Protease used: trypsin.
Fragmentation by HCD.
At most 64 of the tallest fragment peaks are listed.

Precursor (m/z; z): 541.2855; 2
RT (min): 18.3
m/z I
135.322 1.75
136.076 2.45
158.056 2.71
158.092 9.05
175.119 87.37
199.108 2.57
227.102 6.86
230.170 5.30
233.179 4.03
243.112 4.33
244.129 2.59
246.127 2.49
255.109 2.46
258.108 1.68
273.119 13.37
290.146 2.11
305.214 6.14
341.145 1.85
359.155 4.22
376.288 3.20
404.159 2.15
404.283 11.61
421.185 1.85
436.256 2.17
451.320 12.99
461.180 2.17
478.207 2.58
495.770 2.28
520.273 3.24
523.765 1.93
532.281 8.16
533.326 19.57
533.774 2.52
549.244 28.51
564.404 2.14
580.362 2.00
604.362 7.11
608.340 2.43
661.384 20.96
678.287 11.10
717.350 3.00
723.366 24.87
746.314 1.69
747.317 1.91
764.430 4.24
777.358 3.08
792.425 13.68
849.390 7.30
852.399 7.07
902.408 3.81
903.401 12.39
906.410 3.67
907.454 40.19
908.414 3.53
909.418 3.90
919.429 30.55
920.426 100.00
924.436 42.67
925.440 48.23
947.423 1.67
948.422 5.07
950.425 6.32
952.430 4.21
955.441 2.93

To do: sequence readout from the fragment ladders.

The precursor ion (m/z 541.2855, charge 2+) has a neutral mass of 1080.556 Da.

y series (read from the C-terminus; start 19.018, water plus a proton):
y1 175.119: +156.101 = R
y2 290.146: +115.027 = D
y3 421.185: +131.039 = M
y4 478.207: +57.022 = G
y5 549.244: +71.037 = A
y6 678.287: +129.043 = E
The whole peptide (MH+) lies 403.28 above the last y ion, matching V with the terminal +304.21

b ladder from the N-terminus, baseline proton = 1.007:
b1 404.283: +403.276 = V with the terminal +304.21
b2 533.326: +129.043 = E
b3 604.362: +71.036 = A
b4 661.384: +57.022 = G
b5 792.425: +131.041 = M
b6 907.454: +115.029 = D
How far from the last b ion to MH+ minus water? 156.10 = R

Matched to [+304.2071]-VEAGMDR, 1080.556 Da calc.

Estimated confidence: 99%
Peak annotations: {"158.092": "y1-17", "175.119": "y1", "258.108": "EAG internal", "273.119": "y2-17", "290.146": "y2", "305.214": "cleaved tag", "376.288": "a1", "404.159": "y3-17", "404.283": "b1", "421.185": "y3", "461.180": "y4-17", "478.207": "y4", "532.281": "precursor-18^2", "533.326": "b2", "549.244": "y5", "604.362": "b3", "661.384": "b4", "678.287": "y6", "764.430": "a5", "792.425": "b5", "907.454": "b6"}